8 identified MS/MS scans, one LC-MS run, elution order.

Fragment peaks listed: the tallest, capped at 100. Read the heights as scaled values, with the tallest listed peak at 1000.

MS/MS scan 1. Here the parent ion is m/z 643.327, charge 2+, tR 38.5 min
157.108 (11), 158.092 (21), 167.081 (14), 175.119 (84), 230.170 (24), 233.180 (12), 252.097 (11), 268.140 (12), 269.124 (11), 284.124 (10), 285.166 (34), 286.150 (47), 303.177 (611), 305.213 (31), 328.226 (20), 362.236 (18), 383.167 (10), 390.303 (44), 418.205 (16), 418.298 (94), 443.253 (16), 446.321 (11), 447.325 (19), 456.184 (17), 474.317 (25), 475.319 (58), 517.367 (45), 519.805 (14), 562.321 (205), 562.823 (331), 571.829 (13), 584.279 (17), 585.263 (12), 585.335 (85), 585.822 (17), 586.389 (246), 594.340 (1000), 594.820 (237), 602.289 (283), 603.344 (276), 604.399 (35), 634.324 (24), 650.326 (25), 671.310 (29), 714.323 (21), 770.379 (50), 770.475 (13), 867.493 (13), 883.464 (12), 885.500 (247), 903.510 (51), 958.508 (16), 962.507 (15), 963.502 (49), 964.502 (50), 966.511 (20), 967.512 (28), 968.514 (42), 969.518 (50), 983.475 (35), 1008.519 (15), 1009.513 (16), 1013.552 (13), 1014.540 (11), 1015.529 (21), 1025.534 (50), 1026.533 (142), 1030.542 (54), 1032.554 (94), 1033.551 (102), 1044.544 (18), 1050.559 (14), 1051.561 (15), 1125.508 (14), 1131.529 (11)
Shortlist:
1) [TMTpro]-LVS[Phospho]PSDQR (near certain)
Bond coverage: 6 of 7
Order not fixed by the main ion series: P4-S5
Peaks accounted for:
| m/z | ion |
|---|---|
| 175.119 | y1 |
| 303.177 | y2 |
| 418.205 | y3 |
| 602.289 | y5 |
| 418.298 | b1 |
| 517.367 | b2 |
| 983.475 | b6 |
| 157.108 | y1-18 |
| 158.092 | y1-17 |
| 285.166 | y2-18 |
| 286.150 | y2-17 |
| 584.279 | y5-18 |
| 585.263 | y5-17 |
| 671.310 | y6-98 |
| 770.379 | y7-98 |
| 586.389 | b3-98 |
| 770.475 | b5-98 |
| 885.500 | b6-98 |
| 1013.552 | b7-98 |
| 390.303 | a1 |
| 594.340 | p-98(2+) |
| 634.324 | p-18(2+) |
| 305.213 | intact tag |

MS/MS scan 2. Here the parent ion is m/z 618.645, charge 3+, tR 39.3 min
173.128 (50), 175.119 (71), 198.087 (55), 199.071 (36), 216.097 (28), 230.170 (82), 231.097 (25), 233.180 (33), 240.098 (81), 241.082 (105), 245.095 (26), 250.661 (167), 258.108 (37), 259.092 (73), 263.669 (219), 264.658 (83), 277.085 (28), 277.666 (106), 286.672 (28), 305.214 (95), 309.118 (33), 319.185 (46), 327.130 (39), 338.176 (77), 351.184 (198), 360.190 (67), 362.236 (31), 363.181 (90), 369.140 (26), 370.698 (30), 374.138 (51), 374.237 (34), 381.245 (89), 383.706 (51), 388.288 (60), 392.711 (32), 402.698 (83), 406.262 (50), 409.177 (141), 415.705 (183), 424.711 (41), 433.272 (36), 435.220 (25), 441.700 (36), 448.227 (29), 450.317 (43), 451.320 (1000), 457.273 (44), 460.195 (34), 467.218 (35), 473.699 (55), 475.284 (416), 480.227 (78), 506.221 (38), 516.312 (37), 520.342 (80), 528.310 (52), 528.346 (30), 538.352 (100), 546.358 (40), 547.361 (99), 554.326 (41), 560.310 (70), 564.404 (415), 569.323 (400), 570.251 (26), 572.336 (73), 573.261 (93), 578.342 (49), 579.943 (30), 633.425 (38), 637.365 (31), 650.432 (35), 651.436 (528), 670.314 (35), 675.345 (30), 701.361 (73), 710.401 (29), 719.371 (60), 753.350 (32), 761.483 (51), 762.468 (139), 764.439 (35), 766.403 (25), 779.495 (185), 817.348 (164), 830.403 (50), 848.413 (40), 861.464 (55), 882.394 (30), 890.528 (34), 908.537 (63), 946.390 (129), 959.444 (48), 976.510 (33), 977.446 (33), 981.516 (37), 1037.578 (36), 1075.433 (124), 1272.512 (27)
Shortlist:
1) [TMTpro]-TS[Phospho]PM[Oxidation]EEQSLK[TMTpro] (near certain)
Bond coverage: 9 of 9
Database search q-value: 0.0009
Order not fixed by the main ion series: none
Peaks accounted for:
| m/z | ion |
|---|---|
| 451.320 | y1 |
| 564.404 | y2 |
| 651.436 | y3 |
| 779.495 | y4 |
| 908.537 | y5 |
| 1037.578 | y6 |
| 406.262 | b1 |
| 573.261 | b2 |
| 670.314 | b3 |
| 817.348 | b4 |
| 946.390 | b5 |
| 1075.433 | b6 |
| 633.425 | y3-18 |
| 761.483 | y4-18 |
| 762.468 | y4-17 |
| 381.245 | y4-18(2+) |
| 890.528 | y5-18 |
| 475.284 | b2-98 |
| 572.336 | b3-98 |
| 719.371 | b4-98 |
| 753.350 | b4-64 |
| 848.413 | b5-98 |
| 882.394 | b5-64 |
| 1272.512 | b8-18 |
| 198.087 | QS-18 internal |
| 216.097 | QS internal |
| 231.097 | EE-28 internal |
| 240.098 | EQ-18 internal |
| 241.082 | EE-18 internal |
| 245.095 | PM[Oxidation] internal |
| 258.108 | EQ internal |
| 259.092 | EE internal |
| 277.085 | M[Oxidation]E internal |
| 374.138 | PM[Oxidation]E internal |
| 305.214 | intact tag |

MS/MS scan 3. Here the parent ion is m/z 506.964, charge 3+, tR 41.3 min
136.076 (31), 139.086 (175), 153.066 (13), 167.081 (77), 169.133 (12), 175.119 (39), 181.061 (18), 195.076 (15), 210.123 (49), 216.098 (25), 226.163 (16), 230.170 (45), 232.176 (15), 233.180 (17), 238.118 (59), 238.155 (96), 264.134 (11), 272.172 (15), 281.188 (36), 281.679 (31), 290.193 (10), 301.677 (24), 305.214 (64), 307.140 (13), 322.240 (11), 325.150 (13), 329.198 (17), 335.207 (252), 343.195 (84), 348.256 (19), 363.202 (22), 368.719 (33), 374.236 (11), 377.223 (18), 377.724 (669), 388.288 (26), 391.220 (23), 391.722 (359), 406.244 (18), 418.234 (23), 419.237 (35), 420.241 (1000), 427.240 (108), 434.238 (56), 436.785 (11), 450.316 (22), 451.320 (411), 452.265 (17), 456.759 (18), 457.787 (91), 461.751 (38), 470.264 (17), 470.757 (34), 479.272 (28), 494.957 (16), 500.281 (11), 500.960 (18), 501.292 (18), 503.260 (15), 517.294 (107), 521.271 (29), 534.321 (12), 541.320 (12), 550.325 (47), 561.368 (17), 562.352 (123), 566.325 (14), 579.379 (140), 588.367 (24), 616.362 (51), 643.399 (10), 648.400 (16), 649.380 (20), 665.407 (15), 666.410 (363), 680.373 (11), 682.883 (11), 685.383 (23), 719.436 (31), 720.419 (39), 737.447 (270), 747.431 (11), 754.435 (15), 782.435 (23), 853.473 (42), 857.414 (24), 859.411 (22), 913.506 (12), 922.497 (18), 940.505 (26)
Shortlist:
1) [TMTpro]-SVTFNSQK[TMTpro] (very likely)
Bond coverage: 3 of 7
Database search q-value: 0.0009
Order not fixed by the main ion series: S1-N5
Peaks accounted for:
| m/z | ion |
|---|---|
| 451.320 | y1 |
| 226.163 | y1(2+) |
| 579.379 | y2 |
| 290.193 | y2(2+) |
| 666.410 | y3 |
| 853.473 | b5 |
| 940.505 | b6 |
| 561.368 | y2-18 |
| 562.352 | y2-17 |
| 281.679 | y2-17(2+) |
| 648.400 | y3-18 |
| 649.380 | y3-17 |
| 922.497 | b6-18 |
| 500.960 | p-18(3+) |
| 501.292 | p-17(3+) |
| 305.214 | intact tag |

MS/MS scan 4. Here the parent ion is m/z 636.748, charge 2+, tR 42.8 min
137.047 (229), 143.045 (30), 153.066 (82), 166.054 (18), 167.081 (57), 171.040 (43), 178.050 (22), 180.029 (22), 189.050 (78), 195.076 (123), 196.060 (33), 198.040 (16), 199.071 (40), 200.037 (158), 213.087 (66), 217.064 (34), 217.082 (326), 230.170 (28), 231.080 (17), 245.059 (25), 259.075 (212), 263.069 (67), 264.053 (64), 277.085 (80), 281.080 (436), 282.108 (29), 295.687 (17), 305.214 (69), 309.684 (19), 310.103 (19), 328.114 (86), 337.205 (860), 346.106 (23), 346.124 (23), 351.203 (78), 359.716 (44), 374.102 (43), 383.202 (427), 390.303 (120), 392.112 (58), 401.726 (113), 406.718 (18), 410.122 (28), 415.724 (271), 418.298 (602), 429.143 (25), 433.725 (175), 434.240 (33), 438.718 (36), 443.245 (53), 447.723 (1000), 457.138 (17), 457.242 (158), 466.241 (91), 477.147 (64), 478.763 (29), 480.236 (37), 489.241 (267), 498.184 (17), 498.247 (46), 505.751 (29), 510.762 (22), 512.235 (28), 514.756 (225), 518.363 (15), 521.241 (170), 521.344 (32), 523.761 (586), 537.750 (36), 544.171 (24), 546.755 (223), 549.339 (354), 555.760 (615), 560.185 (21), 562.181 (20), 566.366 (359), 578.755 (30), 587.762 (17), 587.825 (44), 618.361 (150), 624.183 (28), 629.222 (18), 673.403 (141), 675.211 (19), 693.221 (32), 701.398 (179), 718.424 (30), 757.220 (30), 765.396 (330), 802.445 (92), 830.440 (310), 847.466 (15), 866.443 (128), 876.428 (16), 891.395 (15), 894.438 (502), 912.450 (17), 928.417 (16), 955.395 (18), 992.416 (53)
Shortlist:
1) [TMTpro]-LMS[Phospho]M[Oxidation]EM[Oxidation]D (near certain)
Bond coverage: 4 of 6
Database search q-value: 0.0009
Order not fixed by the main ion series: S3-M4, M6-D7
Peaks accounted for:
| m/z | ion |
|---|---|
| 281.080 | y2 |
| 410.122 | y3 |
| 418.298 | b1 |
| 549.339 | b2 |
| 992.416 | b5 |
| 217.082 | y2-64 |
| 263.069 | y2-18 |
| 346.124 | y3-64 |
| 392.112 | y3-18 |
| 757.220 | y6-98 |
| 618.361 | b3-98 |
| 765.396 | b4-98 |
| 894.438 | b5-98 |
| 928.417 | b5-64 |
| 390.303 | a1 |
| 521.344 | a2 |
| 587.762 | p-98(2+) |
| 305.214 | intact tag |

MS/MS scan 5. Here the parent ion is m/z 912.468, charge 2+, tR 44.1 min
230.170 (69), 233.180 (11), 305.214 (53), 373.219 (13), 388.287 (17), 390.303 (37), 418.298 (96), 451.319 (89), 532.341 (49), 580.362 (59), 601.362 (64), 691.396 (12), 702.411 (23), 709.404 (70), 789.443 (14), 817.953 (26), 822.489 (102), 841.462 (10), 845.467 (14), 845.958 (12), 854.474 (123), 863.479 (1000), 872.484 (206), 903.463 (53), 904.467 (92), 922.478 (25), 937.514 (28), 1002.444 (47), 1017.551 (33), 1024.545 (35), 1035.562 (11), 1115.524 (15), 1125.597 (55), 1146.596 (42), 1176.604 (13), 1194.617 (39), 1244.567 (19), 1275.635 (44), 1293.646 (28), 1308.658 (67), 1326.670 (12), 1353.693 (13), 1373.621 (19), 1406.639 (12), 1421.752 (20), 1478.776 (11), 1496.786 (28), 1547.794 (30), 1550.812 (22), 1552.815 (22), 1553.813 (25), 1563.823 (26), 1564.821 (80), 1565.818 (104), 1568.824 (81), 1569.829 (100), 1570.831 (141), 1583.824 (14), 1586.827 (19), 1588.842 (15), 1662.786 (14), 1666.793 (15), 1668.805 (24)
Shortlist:
1) [TMTpro]-LNS[Phospho]TSDIEEK[TMTpro] (near certain)
Bond coverage: 9 of 9
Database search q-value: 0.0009
Order not fixed by the main ion series: none
Peaks accounted for:
| m/z | ion |
|---|---|
| 451.319 | y1 |
| 580.362 | y2 |
| 709.404 | y3 |
| 822.489 | y4 |
| 937.514 | y5 |
| 1024.545 | y6 |
| 1125.597 | y7 |
| 1406.639 | y9 |
| 418.298 | b1 |
| 532.341 | b2 |
| 1002.444 | b6 |
| 1115.524 | b7 |
| 1244.567 | b8 |
| 1373.621 | b9 |
| 691.396 | y3-18 |
| 1194.617 | y8-98 |
| 1308.658 | y9-98 |
| 601.362 | b3-98 |
| 702.411 | b4-98 |
| 789.443 | b5-98 |
| 904.467 | b6-98 |
| 1017.551 | b7-98 |
| 1146.596 | b8-98 |
| 1275.635 | b9-98 |
| 390.303 | a1 |
| 863.479 | p-98(2+) |
| 903.463 | p-18(2+) |
| 305.214 | intact tag |

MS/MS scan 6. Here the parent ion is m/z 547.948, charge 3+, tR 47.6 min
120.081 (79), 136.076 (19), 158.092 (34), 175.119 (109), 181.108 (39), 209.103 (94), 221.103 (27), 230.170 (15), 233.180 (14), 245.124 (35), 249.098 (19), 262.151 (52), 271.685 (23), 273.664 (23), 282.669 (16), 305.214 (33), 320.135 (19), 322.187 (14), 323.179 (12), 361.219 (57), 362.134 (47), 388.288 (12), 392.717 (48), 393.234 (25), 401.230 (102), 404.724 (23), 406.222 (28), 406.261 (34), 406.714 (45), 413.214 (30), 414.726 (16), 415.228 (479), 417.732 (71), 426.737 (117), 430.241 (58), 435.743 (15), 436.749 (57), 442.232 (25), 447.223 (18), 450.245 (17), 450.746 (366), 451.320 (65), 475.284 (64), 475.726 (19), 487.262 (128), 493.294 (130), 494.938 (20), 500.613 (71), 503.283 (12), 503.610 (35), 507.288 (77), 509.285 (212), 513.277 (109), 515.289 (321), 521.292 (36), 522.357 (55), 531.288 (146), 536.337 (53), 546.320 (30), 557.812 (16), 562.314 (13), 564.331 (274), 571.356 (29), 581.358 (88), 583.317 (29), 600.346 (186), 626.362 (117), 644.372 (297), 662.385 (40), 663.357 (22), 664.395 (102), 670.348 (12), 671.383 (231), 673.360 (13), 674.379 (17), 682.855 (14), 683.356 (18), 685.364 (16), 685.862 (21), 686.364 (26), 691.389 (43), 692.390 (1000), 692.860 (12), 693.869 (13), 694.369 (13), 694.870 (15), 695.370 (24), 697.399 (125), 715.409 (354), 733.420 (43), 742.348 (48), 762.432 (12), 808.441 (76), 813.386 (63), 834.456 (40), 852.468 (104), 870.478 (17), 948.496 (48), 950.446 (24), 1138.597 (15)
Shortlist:
1) [TMTpro]-TSAQHALTS[Phospho]VSR (near certain)
Bond coverage: 11 of 11
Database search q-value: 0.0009
Order not fixed by the main ion series: none
Peaks accounted for:
| m/z | ion |
|---|---|
| 175.119 | y1 |
| 262.151 | y2 |
| 361.219 | y3 |
| 742.348 | y6 |
| 813.386 | y7 |
| 950.446 | y8 |
| 475.726 | y8(2+) |
| 406.261 | b1 |
| 493.294 | b2 |
| 564.331 | b3 |
| 692.390 | b4 |
| 415.228 | b5(2+) |
| 450.746 | b6(2+) |
| 507.288 | b7(2+) |
| 557.812 | b8(2+) |
| 158.092 | y1-17 |
| 245.124 | y2-17 |
| 430.241 | y4-98 |
| 531.288 | y5-98 |
| 644.372 | y6-98 |
| 715.409 | y7-98 |
| 852.468 | y8-98 |
| 426.737 | y8-98(2+) |
| 1138.597 | y11-98 |
| 475.284 | b2-18 |
| 546.320 | b3-18 |
| 674.379 | b4-18 |
| 406.222 | b5-18(2+) |
| 406.714 | b5-17(2+) |
| 442.232 | b6-17(2+) |
| 536.337 | a3 |
| 664.395 | a4 |
| 515.289 | p-98(3+) |
| 181.108 | HA-28 internal |
| 209.103 | HA internal |
| 322.187 | HAL internal |
| 450.245 | QHAL internal |
| 305.214 | intact tag |

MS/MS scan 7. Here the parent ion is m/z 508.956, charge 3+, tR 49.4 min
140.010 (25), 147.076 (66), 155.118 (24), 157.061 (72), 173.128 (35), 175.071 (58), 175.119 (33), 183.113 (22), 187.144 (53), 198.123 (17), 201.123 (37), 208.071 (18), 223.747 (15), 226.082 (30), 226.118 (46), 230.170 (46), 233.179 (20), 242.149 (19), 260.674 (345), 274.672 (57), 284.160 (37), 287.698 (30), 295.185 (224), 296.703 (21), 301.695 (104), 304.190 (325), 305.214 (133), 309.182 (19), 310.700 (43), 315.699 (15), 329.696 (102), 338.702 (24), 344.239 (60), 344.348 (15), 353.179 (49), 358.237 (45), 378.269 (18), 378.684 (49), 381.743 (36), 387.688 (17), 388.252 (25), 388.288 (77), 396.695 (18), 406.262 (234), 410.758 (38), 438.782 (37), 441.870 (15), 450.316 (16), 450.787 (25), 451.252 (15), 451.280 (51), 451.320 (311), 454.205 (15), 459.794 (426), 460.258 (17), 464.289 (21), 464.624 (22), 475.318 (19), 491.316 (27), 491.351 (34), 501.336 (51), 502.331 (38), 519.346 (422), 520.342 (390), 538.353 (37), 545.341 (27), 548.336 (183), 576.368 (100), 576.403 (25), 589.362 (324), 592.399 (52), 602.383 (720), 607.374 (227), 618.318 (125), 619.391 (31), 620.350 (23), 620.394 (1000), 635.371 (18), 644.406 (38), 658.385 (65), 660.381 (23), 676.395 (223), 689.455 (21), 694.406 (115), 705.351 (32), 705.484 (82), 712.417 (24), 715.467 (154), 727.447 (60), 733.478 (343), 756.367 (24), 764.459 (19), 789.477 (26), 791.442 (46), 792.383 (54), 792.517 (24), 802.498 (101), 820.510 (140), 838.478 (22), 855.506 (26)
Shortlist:
1) [TMTpro]-TLTLSSS[Phospho]K[TMTpro] (near certain)
Bond coverage: 7 of 7
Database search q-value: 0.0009
Order not fixed by the main ion series: none
Peaks accounted for:
| m/z | ion |
|---|---|
| 451.320 | y1 |
| 618.318 | y2 |
| 705.351 | y3 |
| 353.179 | y3(2+) |
| 792.383 | y4 |
| 396.695 | y4(2+) |
| 406.262 | b1 |
| 519.346 | b2 |
| 620.394 | b3 |
| 733.478 | b4 |
| 820.510 | b5 |
| 520.342 | y2-98 |
| 260.674 | y2-98(2+) |
| 607.374 | y3-98 |
| 304.190 | y3-98(2+) |
| 694.406 | y4-98 |
| 387.688 | y4-18(2+) |
| 501.336 | b2-18 |
| 602.383 | b3-18 |
| 715.467 | b4-18 |
| 802.498 | b5-18 |
| 378.269 | a1 |
| 491.351 | a2 |
| 592.399 | a3 |
| 705.484 | a4 |
| 792.517 | a5 |
| 147.076 | SS-28 internal |
| 157.061 | SS-18 internal |
| 173.128 | LS-28 internal |
| 175.071 | SS internal |
| 183.113 | LS-18 internal |
| 201.123 | LS internal |
| 305.214 | intact tag |

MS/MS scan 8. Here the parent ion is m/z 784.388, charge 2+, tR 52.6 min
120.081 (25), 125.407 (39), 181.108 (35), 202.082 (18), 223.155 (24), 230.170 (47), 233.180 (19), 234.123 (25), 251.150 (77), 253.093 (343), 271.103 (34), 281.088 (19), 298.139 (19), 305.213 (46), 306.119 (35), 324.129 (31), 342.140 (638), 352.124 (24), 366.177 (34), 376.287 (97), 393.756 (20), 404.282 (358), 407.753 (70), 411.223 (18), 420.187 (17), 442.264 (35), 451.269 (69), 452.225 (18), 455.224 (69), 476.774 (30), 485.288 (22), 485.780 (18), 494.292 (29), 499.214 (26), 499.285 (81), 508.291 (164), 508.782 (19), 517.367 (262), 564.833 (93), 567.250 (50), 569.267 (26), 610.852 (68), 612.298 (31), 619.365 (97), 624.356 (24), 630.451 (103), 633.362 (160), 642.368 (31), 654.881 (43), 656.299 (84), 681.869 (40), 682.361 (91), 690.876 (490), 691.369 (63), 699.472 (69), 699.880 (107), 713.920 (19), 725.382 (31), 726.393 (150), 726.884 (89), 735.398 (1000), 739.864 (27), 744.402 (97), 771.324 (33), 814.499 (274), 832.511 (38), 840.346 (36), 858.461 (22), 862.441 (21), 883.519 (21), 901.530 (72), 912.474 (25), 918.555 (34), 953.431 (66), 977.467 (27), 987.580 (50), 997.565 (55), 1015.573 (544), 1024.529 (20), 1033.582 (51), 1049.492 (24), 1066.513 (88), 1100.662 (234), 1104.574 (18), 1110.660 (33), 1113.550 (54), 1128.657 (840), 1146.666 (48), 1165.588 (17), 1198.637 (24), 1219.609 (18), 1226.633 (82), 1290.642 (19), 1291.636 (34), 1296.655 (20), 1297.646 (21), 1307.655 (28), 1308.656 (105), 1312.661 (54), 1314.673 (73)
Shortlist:
1) [TMTpro]-VLLS[Phospho]DSNLHDA (near certain)
Bond coverage: 9 of 10
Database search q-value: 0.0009
Order not fixed by the main ion series: H9-D10
Peaks accounted for:
| m/z | ion |
|---|---|
| 342.140 | y3 |
| 455.224 | y4 |
| 569.267 | y5 |
| 656.299 | y6 |
| 771.324 | y7 |
| 404.282 | b1 |
| 517.367 | b2 |
| 630.451 | b3 |
| 912.474 | b5 |
| 1113.550 | b7 |
| 1226.633 | b8 |
| 739.864 | b10(2+) |
| 324.129 | y3-18 |
| 840.346 | y8-98 |
| 953.431 | y9-98 |
| 1066.513 | y10-98 |
| 699.472 | b4-98 |
| 814.499 | b5-98 |
| 901.530 | b6-98 |
| 1015.573 | b7-98 |
| 1128.657 | b8-98 |
| 633.362 | b9-98(2+) |
| 690.876 | b10-98(2+) |
| 376.287 | a1 |
| 1198.637 | a8 |
| 735.398 | p-98(2+) |
| 202.082 | SN internal |
| 223.155 | LH-28 internal |
| 251.150 | LH internal |
| 253.093 | HD internal |
| 281.088 | LS[Phospho] internal |
| 366.177 | LHD internal |
| 452.225 | SNLH internal |
| 305.213 | intact tag |

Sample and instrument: Sample: Homo sapiens. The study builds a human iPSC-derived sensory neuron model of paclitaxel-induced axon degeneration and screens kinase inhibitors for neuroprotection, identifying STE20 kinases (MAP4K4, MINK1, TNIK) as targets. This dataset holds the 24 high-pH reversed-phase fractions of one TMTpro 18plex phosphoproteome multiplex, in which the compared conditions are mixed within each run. Experimental condition: run type: fraction series; extract: Fe-NTA phosphopeptide enrichment; fraction: 2. Digestion of the proteins employed trypsin. Peptides were fragmented with HCD and the spectra were recorded on Orbitrap Ascend.